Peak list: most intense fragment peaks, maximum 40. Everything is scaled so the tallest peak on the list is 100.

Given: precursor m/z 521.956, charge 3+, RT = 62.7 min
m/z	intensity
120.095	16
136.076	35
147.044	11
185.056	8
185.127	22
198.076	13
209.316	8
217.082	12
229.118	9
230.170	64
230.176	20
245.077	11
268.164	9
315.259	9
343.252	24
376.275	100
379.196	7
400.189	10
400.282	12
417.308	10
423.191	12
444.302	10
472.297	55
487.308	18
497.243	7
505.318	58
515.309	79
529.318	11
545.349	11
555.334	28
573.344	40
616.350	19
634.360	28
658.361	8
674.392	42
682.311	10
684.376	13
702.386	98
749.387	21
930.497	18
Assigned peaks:
217.082,internal-DE-CO
229.118,internal-LD
230.170,whole tag
245.077,internal-DE
315.259,a1
343.252,b1
376.275,y1
444.302,a2
472.297,b2
487.308,y2-H2O
505.318,y2
545.349,a3
555.334,b3-H2O
573.344,b3
616.350,y3-H2O
634.360,y3
674.392,a4
684.376,b4-H2O
702.386,b4
749.387,y4
930.497,b6
Best candidate: (+229.16)-LETELDEEK(+229.16) [0.99]
Mods: a TMT 6/10/11-plex tag on the N-terminus and a TMT 6/10/11-plex tag on K9 | Formula: C62[13C]8H116N12[15N]2O25 | Monoisotopic mass: 1562.8445 Da | Intensity explained: 69% | Cleavages seen: 8 of 8 | From protein: Cingulin (CGN, Q9P2M7) | Location: 974-982 | Organism: Homo sapiens | Residues whose order the peaks leave open: none

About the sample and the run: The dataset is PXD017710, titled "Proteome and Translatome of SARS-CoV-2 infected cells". Taxon: Homo sapiens. Sample conditions: run type: fraction series; material: cells; fraction: 1. Digested with trypsin. Spectra from Q Exactive HF, fragmentation method HCD.